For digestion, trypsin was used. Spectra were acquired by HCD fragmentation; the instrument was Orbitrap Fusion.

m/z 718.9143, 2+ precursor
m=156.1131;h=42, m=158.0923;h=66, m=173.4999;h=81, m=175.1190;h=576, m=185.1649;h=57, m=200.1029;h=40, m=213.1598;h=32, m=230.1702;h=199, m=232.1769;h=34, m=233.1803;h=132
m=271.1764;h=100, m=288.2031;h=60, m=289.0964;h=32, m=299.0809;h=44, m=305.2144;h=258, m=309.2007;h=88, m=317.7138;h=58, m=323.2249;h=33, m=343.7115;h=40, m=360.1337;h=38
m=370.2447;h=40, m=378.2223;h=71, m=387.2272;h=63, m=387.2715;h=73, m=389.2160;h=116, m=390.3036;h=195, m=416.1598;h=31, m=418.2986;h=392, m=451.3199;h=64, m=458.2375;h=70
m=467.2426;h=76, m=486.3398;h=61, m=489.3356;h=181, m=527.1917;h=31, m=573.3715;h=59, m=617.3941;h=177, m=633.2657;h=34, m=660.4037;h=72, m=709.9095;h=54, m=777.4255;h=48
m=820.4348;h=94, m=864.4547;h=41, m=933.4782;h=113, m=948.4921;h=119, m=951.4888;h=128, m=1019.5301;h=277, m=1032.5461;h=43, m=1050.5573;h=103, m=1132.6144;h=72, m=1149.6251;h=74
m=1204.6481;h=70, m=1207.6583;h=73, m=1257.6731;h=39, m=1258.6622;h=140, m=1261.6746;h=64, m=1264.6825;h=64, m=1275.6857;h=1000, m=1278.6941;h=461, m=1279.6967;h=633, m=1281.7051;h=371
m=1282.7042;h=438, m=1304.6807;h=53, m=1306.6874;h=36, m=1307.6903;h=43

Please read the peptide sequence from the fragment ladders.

The neutral mass of the precursor (m/z 718.9143, 2+) is 1435.814 Da.

y series read C-terminus first; origin at water plus a proton (19.018):
y1 175.1190: +156.1012 = R
y2 288.2031: +113.0841 = L/I
y3 387.2715: +99.0684 = V
y4 486.3398: +99.0683 = V
y5 573.3715: +87.0317 = S
y6 660.4037: +87.0322 = S
y7 820.4348: +160.0311 = C(+57.02)
y8 948.4921: +128.0573 = Q
y9 1019.5301: +71.0380 = A
The gap from the last y ion to the whole peptide (MH+) is 417.29, which corresponds to L/I with the terminal +304.21

Reading the b ions from the N-terminus, with a proton (1.007) as the start:
b1 418.2986: +417.2913 = L/I with the terminal +304.21
b2 489.3356: +71.0370 = A
b3 617.3941: +128.0585 = Q
b4 777.4255: +160.0314 = C(+57.02)
b5 864.4547: +87.0292 = S
b6 951.4888: +87.0341 = S
b7 1050.5573: +99.0685 = V
b8 1149.6251: +99.0678 = V
From the final b ion to the whole peptide (MH+ minus water): 269.19 = perhaps L/I + R (order unknown)

It matches (tmtpro)-LAQC(cam)SSVVIR, which is 1435.814 Da by calculation. Telling L from I takes more than these masses.

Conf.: confident
Assigned peaks:
175.12 → y(1)
418.30 → b(1)
1019.53 → y(9)
305.21 → cleaved tag
390.30 → a(1)
489.34 → b(2)
617.39 → b(3)
951.49 → b(6)
948.49 → y(8)
933.48 → b(6)-H2O
1050.56 → b(7)
271.18 → y(2)-NH3
820.43 → y(7)
1149.63 → b(8)
387.27 → y(3)
660.40 → y(6)
158.09 → y(1)-NH3
486.34 → y(4)
288.20 → y(2)
573.37 → y(5)
709.91 → precursor-H2O^2+
777.43 → b(4)
1032.55 → b(7)-H2O
864.45 → b(5)
370.24 → y(3)-NH3
360.13 → int(AQC(cam))